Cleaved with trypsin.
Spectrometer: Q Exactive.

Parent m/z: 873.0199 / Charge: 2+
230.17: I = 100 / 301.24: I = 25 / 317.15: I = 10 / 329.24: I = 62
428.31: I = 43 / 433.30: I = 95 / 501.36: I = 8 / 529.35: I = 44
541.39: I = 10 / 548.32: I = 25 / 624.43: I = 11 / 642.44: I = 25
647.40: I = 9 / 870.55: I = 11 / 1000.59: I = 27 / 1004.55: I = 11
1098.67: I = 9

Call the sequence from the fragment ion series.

The precursor appears at m/z 873.0199 with charge 2+; its neutral mass is 1744.025 Da.

Here is the y series, read from the C-terminus and starting from water plus a proton (19.018):
y2 433.30: +414.28 = possibly G + K(+229.16) (order not shown)
y3 548.32: +115.02 = D
y4 647.40: +99.08 = V
y 1004.55: +357.15 = a gap that this step does not resolve
Remainder from the last y ion to MH+: 740.48 = a gap that this step does not resolve

Reading from the N-terminal end, the b series starts at a proton (1.007):
b1 329.24: +328.23 = V with the terminal +229.16
b2 428.31: +99.07 = V
b3 529.35: +101.04 = T
b4 642.44: +113.09 = L/I
b6 870.55: +228.11 = possibly D + L/I, or E + V, or M + P (order not shown)
b8 1098.67: +228.12 = possibly D + L/I, or E + V (order not shown)

Across the two ladders, b 642.44 to the complement of y 1004.55: 99.05 = V
Across the two ladders, b 870.55 to the complement of y 1004.55: 129.06 = E

Combined: (tmt)-VVTLVE[228.12]VD[414.28]. These steps give only the mass of each gap. I and L are not distinguished.

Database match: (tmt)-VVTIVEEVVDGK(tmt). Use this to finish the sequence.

Gap 228.12 -> EV (228.111)
Gap 414.28 -> GK(tmt) (414.279)
Peptide mass: 1744.039 Da (calculated).

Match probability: 0.99
Fragment matches: 230.17: tag ion, 301.24: a1, 329.24: b1, 428.31: b2, 433.30: y2, 501.36: a3, 529.35: b3, 548.32: y3, 624.43: b4-H2O, 642.44: b4, 647.40: y4, 870.55: b6, 1004.55: y7, 1098.67: b8